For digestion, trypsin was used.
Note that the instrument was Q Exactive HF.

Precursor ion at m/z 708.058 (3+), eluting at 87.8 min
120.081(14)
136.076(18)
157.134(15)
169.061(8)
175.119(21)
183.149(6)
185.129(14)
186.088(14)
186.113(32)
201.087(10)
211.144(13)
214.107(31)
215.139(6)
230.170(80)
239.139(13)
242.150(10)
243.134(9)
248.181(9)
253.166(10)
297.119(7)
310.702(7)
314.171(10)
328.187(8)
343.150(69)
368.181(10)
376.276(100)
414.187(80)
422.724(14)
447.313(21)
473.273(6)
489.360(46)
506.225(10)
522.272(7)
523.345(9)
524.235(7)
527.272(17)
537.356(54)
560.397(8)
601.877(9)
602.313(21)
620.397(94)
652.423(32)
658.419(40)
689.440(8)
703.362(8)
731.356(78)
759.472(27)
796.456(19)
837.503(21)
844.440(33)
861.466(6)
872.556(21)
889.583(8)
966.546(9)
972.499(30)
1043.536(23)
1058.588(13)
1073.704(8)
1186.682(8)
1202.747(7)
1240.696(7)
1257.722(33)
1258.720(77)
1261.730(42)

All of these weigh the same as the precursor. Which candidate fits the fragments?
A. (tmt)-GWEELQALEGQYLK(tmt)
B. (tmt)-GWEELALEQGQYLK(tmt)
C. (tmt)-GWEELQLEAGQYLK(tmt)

A = (tmt)-GWEELQALEGQYLK(tmt).

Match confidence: secure
Assigned peaks:
376.28 y_1
230.17 whole tag
731.36 b_4
489.36 y_2
844.44 b_5
652.42 y_3
972.50 b_6
1043.54 b_7
837.50 y_5
602.31 b_3
136.08 immonium Y
314.17 internal-ALE
966.55 y_6
703.36 a_4
473.27 b_2